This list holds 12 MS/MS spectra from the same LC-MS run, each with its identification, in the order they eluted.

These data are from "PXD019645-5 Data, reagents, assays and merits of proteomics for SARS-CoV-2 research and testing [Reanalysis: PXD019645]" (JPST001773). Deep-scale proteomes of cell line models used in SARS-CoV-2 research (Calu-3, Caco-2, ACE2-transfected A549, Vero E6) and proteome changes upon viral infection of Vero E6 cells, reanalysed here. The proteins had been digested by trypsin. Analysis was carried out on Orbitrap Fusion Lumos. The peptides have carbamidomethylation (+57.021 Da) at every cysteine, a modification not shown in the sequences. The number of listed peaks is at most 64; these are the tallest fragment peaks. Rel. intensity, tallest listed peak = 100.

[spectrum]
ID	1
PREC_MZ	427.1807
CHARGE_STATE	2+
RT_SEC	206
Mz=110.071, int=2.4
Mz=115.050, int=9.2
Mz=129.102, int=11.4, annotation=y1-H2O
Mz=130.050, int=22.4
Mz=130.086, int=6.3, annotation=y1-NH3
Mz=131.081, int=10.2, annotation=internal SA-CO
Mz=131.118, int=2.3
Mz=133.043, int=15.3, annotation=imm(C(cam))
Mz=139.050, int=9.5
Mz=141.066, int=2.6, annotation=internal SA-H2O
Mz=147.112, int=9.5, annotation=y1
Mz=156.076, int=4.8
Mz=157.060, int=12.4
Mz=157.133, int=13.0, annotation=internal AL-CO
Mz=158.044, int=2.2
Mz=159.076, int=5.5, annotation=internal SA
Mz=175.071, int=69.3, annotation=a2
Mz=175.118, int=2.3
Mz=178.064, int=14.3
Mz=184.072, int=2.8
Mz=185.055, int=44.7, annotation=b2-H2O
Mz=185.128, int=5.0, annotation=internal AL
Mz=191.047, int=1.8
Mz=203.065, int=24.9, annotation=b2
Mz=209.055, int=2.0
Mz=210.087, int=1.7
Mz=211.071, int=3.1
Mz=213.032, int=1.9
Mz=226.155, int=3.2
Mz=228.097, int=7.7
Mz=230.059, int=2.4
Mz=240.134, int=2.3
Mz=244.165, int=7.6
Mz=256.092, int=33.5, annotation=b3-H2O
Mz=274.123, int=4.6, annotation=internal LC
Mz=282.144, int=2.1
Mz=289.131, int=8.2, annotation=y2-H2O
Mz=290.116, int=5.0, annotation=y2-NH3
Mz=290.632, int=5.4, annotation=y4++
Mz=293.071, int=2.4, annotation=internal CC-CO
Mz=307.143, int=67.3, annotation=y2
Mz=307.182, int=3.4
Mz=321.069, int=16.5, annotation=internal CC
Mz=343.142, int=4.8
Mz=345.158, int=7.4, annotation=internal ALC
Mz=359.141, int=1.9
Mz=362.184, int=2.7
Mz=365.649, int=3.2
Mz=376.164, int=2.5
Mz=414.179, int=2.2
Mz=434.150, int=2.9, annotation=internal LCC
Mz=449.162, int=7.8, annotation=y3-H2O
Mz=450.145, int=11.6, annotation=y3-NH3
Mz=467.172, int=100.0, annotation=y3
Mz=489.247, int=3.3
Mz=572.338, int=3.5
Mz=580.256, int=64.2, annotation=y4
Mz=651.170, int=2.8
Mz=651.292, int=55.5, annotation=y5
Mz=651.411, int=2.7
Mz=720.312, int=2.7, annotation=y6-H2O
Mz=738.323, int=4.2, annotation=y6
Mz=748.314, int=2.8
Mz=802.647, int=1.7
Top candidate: DSALCCK
Reliability: 0.99
Modifications: only the fixed ones | Molecular formula: C32H56N10O13S2

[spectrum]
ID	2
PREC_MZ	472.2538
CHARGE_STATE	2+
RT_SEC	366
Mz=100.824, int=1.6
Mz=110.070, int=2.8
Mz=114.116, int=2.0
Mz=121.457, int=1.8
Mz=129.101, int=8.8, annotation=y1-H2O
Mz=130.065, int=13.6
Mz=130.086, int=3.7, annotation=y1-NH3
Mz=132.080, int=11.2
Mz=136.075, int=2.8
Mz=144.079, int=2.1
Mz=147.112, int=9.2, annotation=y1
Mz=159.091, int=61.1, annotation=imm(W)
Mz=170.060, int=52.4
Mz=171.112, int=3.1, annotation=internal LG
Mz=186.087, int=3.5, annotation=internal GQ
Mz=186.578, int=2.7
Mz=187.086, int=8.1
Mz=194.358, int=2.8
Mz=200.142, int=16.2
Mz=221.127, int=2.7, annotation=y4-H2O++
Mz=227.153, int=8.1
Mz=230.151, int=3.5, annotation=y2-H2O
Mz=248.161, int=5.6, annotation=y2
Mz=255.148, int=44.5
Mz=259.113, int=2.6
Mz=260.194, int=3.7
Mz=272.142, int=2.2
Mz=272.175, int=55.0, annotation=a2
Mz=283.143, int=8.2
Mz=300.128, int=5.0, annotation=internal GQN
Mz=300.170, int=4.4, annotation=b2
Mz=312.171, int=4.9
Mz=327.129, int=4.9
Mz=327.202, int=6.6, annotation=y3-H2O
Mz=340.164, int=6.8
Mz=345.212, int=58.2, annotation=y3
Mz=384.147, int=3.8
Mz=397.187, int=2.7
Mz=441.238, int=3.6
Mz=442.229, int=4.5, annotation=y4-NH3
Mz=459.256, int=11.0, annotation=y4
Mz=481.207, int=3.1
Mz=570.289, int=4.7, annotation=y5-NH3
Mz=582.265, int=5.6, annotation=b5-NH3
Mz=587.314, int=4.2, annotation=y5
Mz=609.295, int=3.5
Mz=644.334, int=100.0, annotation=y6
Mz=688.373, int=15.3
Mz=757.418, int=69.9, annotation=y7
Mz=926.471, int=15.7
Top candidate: WLGQNPTK
Reliability: 0.99
Modifications: none | Molecular formula: C43H66N12O12

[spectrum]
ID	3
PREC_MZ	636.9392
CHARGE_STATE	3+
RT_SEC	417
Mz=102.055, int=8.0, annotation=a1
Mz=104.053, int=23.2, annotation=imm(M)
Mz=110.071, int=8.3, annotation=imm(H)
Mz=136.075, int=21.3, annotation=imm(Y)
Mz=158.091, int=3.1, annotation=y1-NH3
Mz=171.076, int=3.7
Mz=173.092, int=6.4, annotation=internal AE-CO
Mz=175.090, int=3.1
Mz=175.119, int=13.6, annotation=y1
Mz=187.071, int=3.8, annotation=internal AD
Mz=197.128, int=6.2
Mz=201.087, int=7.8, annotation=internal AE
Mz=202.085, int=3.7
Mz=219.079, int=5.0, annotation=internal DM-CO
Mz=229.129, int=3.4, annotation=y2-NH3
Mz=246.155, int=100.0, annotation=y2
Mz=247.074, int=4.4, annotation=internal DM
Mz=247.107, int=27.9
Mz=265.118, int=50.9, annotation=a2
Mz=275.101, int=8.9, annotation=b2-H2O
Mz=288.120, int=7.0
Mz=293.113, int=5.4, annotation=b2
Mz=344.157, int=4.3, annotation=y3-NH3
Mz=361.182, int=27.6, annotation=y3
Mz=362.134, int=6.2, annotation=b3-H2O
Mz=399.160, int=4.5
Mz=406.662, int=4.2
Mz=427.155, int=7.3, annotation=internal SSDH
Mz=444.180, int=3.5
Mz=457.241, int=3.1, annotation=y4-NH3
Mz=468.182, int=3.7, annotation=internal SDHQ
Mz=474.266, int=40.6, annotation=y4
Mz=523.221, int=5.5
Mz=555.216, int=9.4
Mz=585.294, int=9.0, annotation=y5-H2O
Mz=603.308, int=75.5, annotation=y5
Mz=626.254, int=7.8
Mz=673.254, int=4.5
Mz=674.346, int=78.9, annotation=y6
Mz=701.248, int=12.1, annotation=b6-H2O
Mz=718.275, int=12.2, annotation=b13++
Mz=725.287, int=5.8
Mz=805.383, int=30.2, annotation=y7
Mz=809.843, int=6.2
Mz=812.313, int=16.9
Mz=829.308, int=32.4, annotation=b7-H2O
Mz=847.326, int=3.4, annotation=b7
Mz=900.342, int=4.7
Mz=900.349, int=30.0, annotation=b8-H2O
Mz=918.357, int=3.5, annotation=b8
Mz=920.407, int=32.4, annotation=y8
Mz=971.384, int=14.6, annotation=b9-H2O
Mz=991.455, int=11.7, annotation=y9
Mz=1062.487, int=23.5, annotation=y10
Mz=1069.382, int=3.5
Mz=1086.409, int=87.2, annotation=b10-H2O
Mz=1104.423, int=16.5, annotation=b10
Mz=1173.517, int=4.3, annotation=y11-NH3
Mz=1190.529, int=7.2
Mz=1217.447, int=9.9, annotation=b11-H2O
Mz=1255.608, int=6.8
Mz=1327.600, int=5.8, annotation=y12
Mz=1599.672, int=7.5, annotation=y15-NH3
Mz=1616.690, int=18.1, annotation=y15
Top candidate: EYSSDHQAADMAEIDAR
Reliability: 0.99
Modifications: none | Molecular formula: C77H117N23O32S

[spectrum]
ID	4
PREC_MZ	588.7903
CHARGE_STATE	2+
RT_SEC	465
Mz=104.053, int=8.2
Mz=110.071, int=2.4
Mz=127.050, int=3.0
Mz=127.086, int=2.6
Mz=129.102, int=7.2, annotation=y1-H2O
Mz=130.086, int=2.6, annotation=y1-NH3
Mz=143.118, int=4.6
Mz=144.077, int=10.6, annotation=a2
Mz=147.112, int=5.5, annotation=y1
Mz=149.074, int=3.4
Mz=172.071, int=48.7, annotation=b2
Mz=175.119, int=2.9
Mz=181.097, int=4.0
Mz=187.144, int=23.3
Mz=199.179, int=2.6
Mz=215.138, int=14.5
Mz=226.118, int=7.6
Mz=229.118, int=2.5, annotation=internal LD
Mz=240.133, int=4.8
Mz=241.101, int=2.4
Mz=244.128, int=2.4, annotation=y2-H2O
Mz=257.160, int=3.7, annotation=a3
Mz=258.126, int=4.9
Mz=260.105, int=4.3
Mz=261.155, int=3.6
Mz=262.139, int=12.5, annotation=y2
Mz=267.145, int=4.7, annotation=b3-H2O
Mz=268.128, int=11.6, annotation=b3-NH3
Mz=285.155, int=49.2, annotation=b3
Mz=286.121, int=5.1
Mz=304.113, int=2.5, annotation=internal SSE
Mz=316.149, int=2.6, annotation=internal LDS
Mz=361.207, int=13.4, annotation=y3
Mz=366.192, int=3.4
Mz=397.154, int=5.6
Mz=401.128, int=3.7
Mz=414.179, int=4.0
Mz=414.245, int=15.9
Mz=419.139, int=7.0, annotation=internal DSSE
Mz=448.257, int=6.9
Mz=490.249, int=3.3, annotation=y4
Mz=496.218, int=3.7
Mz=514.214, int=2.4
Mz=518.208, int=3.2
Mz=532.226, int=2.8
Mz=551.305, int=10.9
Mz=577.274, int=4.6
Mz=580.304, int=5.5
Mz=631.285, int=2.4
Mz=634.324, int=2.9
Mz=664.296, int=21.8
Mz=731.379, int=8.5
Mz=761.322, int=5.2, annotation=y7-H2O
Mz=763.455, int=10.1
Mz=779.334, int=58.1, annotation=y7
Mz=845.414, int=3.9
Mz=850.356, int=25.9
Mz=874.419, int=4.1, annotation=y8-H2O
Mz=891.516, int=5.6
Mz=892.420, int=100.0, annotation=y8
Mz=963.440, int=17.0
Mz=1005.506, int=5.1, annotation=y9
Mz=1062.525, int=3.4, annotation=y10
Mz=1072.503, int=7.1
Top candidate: NGILDSSEVDK
Reliability: 0.99
Modifications: none | Molecular formula: C48H81N13O21

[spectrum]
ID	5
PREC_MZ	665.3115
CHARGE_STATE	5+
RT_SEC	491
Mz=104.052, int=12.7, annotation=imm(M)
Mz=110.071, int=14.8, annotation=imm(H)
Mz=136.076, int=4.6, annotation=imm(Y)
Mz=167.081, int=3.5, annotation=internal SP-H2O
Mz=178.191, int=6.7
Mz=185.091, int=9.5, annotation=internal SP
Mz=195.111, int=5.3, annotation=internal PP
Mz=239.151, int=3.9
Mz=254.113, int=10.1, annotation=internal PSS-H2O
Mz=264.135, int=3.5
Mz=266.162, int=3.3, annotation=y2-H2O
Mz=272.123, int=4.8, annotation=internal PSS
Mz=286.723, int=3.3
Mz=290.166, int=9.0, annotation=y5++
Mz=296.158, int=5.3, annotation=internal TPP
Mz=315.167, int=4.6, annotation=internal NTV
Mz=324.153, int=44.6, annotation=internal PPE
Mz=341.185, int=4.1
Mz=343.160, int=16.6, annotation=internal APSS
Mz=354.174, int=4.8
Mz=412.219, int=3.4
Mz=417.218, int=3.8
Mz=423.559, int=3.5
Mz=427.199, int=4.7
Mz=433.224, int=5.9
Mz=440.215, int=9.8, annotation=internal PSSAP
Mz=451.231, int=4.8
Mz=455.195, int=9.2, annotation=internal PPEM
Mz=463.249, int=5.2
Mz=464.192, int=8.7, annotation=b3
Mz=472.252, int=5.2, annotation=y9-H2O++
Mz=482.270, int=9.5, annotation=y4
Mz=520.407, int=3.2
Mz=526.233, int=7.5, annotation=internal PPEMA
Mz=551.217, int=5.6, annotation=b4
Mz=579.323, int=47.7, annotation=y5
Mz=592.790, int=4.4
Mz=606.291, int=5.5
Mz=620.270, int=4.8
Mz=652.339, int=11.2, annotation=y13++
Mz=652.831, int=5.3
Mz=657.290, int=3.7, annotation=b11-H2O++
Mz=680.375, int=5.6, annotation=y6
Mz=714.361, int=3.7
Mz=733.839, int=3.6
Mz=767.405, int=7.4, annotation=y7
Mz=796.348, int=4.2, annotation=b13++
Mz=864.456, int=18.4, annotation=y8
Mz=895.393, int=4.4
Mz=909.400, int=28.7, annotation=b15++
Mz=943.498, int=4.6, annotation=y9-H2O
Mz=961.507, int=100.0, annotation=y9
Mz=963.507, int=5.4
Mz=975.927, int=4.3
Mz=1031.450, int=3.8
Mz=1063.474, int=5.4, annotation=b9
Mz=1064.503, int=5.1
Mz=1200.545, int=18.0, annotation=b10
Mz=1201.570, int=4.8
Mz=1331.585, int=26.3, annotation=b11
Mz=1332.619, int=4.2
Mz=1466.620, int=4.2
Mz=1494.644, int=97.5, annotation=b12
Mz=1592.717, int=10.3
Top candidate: YYHSPTNTVHMYPPEMAPSSAPPSTPPTHK
Reliability: 0.99
Modifications: none | Molecular formula: C149H216N38O45S2

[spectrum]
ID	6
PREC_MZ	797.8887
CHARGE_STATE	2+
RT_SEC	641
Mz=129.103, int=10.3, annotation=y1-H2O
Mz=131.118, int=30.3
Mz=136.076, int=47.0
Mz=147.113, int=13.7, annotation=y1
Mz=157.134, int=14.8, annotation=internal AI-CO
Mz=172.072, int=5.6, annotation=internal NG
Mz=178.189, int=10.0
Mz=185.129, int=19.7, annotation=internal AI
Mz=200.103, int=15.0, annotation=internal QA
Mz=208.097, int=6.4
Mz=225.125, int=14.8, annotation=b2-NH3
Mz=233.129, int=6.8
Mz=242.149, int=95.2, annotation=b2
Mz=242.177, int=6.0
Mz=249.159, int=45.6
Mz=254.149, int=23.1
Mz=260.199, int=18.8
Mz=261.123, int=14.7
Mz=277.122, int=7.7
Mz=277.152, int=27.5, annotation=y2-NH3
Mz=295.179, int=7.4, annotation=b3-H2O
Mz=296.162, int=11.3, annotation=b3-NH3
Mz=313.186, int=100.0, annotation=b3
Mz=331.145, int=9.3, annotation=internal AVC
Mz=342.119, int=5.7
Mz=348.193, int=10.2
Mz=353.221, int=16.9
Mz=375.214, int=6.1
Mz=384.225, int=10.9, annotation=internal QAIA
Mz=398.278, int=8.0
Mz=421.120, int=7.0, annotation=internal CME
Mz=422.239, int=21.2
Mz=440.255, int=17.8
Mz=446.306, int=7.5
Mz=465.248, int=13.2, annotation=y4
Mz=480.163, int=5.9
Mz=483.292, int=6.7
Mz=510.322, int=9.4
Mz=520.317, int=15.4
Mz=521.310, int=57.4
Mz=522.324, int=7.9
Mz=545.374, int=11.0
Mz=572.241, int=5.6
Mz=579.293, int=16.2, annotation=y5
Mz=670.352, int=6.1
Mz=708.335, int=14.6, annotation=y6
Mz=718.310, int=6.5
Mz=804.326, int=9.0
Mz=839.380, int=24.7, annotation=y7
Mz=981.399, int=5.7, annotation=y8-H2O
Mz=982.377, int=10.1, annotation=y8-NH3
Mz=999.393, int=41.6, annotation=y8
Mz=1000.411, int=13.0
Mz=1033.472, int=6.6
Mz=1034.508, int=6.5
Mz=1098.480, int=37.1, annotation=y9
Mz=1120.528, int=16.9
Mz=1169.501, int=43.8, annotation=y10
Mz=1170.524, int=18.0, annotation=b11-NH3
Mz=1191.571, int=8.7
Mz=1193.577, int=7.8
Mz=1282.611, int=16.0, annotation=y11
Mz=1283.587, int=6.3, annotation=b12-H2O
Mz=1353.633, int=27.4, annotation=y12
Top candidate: IQAIAVCMENGNFK
Reliability: 0.99
Modifications: only the fixed ones | Molecular formula: C68H111N19O21S2

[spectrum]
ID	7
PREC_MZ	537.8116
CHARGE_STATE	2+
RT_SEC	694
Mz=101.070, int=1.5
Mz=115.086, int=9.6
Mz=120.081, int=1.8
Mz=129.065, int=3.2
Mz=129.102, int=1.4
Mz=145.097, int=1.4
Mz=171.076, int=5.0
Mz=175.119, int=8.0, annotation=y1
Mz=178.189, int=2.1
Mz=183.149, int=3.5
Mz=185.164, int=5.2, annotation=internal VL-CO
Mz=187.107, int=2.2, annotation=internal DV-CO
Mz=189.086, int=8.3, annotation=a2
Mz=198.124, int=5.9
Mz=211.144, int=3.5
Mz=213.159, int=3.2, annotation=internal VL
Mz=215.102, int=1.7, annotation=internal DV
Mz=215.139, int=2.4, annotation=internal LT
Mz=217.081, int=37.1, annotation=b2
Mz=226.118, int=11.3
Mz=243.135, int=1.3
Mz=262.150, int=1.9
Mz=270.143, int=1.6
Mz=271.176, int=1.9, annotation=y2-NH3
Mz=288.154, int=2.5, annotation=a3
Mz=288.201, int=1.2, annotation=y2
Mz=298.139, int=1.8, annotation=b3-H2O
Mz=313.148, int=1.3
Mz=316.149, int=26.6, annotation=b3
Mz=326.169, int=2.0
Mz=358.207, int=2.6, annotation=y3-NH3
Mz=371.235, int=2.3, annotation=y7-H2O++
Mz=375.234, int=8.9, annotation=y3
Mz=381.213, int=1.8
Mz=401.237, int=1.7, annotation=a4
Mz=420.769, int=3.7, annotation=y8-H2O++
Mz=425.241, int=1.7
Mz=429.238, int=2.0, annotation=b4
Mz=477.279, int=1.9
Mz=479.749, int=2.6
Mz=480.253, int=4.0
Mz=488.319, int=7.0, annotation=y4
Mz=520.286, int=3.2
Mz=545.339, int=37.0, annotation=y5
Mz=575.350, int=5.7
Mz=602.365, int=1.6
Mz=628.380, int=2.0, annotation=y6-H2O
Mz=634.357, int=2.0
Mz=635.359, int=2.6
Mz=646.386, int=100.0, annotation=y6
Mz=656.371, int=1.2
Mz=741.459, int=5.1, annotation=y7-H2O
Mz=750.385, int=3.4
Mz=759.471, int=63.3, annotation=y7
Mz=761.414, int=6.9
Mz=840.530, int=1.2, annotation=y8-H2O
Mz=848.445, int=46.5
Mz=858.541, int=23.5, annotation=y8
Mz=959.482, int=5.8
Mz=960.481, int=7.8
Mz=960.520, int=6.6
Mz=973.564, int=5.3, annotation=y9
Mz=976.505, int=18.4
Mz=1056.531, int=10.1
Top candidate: TDVLTGLSIR
Reliability: 0.99
Modifications: none | Molecular formula: C46H83N13O16

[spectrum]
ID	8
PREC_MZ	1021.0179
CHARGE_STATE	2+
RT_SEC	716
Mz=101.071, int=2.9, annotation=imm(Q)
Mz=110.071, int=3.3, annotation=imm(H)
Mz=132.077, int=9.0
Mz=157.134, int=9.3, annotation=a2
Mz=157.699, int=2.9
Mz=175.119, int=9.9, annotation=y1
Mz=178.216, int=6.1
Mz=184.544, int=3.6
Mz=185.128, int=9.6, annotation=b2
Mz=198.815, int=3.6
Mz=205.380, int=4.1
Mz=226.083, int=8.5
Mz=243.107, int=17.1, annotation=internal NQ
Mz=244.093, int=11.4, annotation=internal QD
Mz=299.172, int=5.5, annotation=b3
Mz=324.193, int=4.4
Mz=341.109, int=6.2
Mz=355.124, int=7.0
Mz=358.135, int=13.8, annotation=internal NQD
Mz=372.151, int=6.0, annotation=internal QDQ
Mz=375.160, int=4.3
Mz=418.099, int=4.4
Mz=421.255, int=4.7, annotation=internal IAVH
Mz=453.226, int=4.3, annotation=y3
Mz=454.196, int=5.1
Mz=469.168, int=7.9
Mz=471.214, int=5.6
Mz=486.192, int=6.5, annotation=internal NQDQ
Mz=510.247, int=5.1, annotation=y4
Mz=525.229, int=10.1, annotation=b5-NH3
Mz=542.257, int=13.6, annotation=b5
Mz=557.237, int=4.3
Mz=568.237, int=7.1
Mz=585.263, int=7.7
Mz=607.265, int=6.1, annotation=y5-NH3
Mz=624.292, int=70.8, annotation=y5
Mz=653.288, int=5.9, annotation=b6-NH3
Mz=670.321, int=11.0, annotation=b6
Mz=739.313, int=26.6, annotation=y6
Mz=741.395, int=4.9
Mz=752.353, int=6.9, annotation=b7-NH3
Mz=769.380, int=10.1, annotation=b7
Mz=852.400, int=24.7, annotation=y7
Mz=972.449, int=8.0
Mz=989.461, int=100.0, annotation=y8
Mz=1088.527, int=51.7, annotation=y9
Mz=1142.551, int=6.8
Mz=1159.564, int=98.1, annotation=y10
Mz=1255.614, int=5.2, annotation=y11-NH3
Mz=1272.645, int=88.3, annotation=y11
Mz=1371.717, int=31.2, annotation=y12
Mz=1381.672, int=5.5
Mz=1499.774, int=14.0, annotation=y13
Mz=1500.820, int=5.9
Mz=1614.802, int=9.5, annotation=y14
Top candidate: ALNQDQVIAVHIDNGFMR
Reliability: 0.99
Modifications: none | Molecular formula: C88H141N27O27S

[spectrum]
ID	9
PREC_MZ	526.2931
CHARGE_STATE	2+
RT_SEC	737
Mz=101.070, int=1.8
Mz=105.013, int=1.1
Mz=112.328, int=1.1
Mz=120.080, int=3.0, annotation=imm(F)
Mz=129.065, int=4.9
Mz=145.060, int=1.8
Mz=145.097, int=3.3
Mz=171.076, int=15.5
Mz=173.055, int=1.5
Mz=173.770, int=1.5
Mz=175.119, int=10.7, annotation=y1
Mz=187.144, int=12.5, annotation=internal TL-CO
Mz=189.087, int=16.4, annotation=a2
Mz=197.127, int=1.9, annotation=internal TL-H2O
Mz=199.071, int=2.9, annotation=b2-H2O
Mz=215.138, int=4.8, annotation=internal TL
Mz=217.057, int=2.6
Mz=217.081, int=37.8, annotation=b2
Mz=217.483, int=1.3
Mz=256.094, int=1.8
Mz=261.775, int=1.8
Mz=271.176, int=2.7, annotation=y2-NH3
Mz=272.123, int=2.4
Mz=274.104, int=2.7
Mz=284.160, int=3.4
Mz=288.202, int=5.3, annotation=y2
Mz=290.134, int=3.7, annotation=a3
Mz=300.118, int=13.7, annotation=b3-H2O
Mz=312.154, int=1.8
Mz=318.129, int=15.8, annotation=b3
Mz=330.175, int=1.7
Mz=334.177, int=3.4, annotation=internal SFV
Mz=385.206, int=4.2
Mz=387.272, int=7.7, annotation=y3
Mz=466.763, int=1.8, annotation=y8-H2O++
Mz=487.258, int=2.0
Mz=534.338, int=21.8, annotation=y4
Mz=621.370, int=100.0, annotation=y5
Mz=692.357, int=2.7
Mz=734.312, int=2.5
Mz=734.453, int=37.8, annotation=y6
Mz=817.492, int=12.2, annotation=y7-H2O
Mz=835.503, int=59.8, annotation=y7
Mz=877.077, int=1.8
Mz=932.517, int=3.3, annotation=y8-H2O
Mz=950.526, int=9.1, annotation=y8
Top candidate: TDTLSFVLR
Reliability: 0.99
Modifications: none | Molecular formula: C47H78N12O15

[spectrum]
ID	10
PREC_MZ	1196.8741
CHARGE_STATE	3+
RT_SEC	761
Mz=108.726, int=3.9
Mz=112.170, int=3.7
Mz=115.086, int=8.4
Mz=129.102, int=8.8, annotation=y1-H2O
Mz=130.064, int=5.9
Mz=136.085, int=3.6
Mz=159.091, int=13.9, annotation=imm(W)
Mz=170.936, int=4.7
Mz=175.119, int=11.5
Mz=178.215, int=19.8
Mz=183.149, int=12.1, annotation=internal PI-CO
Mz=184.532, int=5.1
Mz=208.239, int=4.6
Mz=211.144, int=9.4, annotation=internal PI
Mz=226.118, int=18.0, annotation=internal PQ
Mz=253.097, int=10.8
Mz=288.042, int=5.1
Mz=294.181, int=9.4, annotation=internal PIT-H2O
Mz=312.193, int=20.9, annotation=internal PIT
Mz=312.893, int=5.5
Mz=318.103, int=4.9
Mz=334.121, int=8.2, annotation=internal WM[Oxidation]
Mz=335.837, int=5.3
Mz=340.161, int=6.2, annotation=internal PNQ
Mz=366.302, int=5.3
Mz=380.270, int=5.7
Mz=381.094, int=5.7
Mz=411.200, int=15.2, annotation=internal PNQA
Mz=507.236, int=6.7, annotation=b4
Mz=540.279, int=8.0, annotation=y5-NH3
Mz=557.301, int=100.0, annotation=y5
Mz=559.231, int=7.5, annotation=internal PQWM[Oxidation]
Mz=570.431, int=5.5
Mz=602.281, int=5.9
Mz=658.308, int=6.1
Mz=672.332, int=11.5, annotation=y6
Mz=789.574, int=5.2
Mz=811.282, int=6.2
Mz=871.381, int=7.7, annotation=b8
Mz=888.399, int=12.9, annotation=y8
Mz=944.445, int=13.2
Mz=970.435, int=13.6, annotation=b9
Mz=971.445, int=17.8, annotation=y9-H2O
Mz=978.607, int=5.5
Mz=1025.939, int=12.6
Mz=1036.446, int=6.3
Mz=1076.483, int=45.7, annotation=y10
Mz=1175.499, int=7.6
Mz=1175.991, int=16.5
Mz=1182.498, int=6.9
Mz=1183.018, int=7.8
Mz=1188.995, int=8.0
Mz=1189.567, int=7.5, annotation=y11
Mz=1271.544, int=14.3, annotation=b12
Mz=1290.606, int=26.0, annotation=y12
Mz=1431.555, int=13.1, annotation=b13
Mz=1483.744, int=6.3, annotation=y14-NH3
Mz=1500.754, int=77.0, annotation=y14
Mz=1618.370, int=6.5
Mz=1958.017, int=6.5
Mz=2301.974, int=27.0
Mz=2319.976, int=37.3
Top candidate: KFCAGGSYVGEDCPQWM[Oxidation]VPITISTSEDPNQAK
Reliability: 0.90
Modifications: oxidation on M17 | Molecular formula: C154H234N40O53S3

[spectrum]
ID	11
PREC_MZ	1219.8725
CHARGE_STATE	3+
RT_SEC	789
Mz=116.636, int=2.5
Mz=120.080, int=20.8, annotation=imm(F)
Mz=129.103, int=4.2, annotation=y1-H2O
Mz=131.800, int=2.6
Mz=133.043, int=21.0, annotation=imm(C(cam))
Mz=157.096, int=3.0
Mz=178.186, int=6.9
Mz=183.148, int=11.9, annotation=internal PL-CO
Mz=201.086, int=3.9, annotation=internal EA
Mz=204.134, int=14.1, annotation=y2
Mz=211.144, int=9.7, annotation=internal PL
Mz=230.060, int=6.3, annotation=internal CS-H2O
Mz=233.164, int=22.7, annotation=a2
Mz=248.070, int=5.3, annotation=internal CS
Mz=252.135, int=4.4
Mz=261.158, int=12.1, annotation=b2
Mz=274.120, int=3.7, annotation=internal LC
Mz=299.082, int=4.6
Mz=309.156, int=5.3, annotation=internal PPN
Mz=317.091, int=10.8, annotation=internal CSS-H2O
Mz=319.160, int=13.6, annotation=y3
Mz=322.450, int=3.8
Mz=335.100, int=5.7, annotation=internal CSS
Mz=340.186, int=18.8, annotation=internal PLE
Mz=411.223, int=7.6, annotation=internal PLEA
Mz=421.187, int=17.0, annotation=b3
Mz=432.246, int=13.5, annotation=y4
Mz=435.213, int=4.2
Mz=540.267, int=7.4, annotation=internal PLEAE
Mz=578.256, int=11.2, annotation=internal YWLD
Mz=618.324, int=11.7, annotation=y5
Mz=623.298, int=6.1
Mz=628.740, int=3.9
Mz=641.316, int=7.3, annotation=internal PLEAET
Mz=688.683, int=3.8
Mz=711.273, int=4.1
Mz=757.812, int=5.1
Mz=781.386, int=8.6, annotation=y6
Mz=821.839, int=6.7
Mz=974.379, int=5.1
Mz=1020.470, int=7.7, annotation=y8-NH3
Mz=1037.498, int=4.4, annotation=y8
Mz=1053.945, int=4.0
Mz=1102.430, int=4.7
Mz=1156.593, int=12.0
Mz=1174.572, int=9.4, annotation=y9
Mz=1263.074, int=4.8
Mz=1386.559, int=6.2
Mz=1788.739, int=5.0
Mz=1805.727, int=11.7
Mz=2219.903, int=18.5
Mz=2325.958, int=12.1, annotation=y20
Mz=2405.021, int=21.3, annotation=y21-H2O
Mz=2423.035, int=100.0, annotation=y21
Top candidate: FLCSSPLEAETPPNGPDCGYGSFHQQYWLDGK
Reliability: 0.90
Modifications: only the fixed ones | Molecular formula: C163H229N41O52S2

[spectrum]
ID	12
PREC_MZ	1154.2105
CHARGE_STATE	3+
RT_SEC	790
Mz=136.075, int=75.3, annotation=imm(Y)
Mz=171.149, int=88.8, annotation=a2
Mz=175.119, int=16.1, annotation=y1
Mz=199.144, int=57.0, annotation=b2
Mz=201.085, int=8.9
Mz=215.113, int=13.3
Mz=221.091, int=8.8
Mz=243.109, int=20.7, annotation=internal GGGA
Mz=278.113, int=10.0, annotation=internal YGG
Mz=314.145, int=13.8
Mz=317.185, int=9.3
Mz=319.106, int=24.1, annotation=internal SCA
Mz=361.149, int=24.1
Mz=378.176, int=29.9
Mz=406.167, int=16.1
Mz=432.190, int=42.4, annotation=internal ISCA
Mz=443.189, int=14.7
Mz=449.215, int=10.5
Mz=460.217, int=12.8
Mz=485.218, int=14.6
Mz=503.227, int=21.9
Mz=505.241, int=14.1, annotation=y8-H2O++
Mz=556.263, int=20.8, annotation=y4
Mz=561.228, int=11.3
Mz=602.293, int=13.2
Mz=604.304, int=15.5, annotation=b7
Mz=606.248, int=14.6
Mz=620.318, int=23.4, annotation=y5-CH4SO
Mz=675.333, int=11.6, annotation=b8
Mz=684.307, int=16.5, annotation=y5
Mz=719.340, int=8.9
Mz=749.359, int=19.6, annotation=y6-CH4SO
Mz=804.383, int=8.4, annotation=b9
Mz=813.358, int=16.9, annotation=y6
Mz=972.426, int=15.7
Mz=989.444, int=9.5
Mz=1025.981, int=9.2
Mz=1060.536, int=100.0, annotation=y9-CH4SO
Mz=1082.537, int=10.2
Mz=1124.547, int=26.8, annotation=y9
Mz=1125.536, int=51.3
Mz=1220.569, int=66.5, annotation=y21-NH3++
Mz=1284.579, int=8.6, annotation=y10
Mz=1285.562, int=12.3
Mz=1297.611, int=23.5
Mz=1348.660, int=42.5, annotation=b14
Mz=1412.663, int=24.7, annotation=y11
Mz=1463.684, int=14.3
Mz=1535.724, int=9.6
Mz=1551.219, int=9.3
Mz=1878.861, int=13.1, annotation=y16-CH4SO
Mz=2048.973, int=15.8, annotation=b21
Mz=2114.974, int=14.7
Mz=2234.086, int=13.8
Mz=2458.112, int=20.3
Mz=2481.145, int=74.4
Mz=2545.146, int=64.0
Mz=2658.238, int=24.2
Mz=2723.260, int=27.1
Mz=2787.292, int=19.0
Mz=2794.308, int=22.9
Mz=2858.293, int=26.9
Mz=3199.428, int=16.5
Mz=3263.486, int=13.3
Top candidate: VVYGGGAAEISCALAVSQEADKCPTLEQYAM[Oxidation]R
Reliability: 0.90
Modifications: oxidation on M31 | Molecular formula: C146H234N40O51S3